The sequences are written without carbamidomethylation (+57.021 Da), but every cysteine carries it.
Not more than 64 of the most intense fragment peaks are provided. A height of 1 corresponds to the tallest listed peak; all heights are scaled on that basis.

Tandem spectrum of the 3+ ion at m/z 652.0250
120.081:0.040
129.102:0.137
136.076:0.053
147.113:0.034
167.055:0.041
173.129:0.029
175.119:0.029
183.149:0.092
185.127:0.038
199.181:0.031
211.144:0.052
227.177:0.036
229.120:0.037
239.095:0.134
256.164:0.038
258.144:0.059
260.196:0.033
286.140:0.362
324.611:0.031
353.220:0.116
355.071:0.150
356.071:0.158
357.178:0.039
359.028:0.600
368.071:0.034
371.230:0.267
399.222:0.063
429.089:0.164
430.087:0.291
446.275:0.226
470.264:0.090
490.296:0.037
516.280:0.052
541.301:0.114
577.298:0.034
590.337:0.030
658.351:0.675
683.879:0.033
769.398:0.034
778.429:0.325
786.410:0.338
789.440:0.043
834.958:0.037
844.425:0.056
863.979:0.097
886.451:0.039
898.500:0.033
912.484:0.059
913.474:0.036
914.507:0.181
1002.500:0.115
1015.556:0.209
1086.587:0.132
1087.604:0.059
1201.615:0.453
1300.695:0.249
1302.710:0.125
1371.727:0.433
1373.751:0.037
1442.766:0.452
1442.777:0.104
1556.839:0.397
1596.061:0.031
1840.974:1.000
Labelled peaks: y1 175.119, y4 446.275, y6 658.351, y7 786.410, y8 914.507, y9 1015.556, y10 1086.587, y11 1201.615, y12 1300.695, y13 1371.727, y14 1442.766, y15²⁺ 778.429, y16²⁺ 834.958, y18 1840.974, b2 229.120, b3 286.140, b4 399.222, y7-NH3 769.398, y18-NH3²⁺ 912.484, a3 258.144, a4 371.230, internal LA 185.127, internal IL-CO 199.181, internal IL 227.177, internal LAA 256.164, internal AAVD 357.178
Possible peptides:
  IDGILAAVDATKQPDLASR (confidence 0.99)
PTMs: none; Theoretical neutral mass: 1953.0531 Da; Precursor mass error: +0.0 ppm; Explained intensity: 61%; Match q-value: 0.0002; Neutral mass: 1953.053 Da

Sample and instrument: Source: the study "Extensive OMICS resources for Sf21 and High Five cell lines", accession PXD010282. Organisms in this study: Spodoptera frugiperda and Trichoplusia ni. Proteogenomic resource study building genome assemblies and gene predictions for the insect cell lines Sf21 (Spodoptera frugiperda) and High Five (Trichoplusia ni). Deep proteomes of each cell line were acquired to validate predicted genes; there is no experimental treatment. Sample details: strain: High Five; material: cells; extract: tryptic peptides, high pH reversed-phase prefractionated; method: MaxQuant Andromeda peak list, HCD FTMS. Protein cleavage by trypsin. Multiply charged fragments may be listed at their singly charged m/z, since the data were charge-deconvoluted.